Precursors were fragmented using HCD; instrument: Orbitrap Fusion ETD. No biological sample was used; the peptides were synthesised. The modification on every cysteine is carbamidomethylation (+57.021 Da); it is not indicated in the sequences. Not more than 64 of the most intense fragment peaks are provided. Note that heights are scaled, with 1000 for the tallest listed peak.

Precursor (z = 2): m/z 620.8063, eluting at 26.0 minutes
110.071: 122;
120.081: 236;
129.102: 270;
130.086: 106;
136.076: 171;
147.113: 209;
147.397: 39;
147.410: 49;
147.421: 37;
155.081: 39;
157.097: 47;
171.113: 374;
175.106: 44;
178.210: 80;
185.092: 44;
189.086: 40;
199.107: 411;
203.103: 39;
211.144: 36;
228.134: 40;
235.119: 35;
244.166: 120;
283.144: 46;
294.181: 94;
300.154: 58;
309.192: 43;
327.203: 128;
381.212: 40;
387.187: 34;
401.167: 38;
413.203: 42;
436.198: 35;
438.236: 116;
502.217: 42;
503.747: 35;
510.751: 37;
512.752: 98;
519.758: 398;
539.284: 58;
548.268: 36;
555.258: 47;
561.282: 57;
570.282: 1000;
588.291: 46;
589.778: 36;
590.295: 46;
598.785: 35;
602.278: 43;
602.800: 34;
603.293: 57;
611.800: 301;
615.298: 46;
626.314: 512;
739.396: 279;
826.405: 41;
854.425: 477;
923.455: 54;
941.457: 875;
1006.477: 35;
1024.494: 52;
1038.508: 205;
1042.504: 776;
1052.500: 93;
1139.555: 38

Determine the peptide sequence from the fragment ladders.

Given a precursor m/z of 620.8063 and a charge of 2+, the neutral mass equals 1239.598 Da.

Beginning at water plus a proton (19.018), read the y ions from the C-terminus:
y1 147.113: +128.095 = K
y2 294.181: +147.068 = F
y3 381.212: +87.031 = S
y4 438.236: +57.024 = G
y5 539.284: +101.048 = T
y6 626.314: +87.030 = S
y7 739.396: +113.082 = L/I
y8 854.425: +115.029 = D
y9 941.457: +87.032 = S
y10 1042.504: +101.047 = T
y11 1139.555: +97.051 = P
From the last y ion to the whole peptide (MH+): 101.05 = T

b series, N-terminal end first, starting from the mass of a proton (1.007):
b2 199.107: +198.100 = a gap (could be P + T, in either order)
b3 300.154: +101.047 = T
b4 387.187: +87.033 = S
b5 502.217: +115.030 = D
b6 615.298: +113.081 = L/I

Answer: the peptide is TPTSDISTGSFK, with calculated mass 1239.598 Da. These steps cannot tell L from I.

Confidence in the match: 99%
Explained peaks:
* 570.28 = y11++
* 941.46 = y9
* 1042.50 = y10
* 626.31 = y6
* 854.43 = y8
* 199.11 = b2
* 171.11 = a2
* 611.80 = precursor-H2O++
* 739.40 = y7
* 129.10 = y1-H2O
* 120.08 = F immonium
* 147.11 = y1
* 438.24 = y4
* 130.09 = y1-NH3
* 512.75 = y10-H2O++
* 294.18 = y2
* 539.28 = y5
* 300.15 = b3
* 561.28 = y11-H2O++
* 1024.49 = y10-H2O
* 615.30 = b6
* 502.22 = b5
* 189.09 = internal TS
* 381.21 = y3
* 1139.56 = y11
* 401.17 = internal PTSD
* 387.19 = b4